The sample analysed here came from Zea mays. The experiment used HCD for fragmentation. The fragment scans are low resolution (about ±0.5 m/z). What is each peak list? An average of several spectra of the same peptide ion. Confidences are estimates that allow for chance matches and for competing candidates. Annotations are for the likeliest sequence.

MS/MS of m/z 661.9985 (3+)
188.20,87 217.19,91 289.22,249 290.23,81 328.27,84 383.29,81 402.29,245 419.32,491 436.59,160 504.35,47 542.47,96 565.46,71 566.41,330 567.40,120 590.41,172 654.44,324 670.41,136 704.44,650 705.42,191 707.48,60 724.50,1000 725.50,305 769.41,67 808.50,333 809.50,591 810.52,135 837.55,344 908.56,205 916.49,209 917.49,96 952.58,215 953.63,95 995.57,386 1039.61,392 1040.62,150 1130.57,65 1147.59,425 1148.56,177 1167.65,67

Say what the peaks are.
- 419.32: y3 +PFR
- 566.41: y4 +F
- 724.50: y6 +AS
- 837.55: y7 +L
- 952.58: y8 +D
- 1039.61: y9 +S
- 1167.65: y10 +Q
- 704.44: b6
- 1147.59: b10
- 402.29: y3-NH3
- 707.48: y6-NH3
- 1130.57: b10-NH3
- 565.46: b10-H2O²⁺
- 567.40: y4 iso1
- 725.50: y6 iso1
- 953.63: y8 iso1
- 1040.62: y9 iso1
- 1148.56: b10 iso1

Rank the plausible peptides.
{"KFSDPELQSDLASFPFR": "very strong"}

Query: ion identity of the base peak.
The peak at m/z 724.50 belongs to y6, i.e. the last 6 residues (ASFPFR), charge 1+.

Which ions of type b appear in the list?
b6 and b10.

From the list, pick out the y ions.
y3, y4, y6, y7, y8, y9 and y10.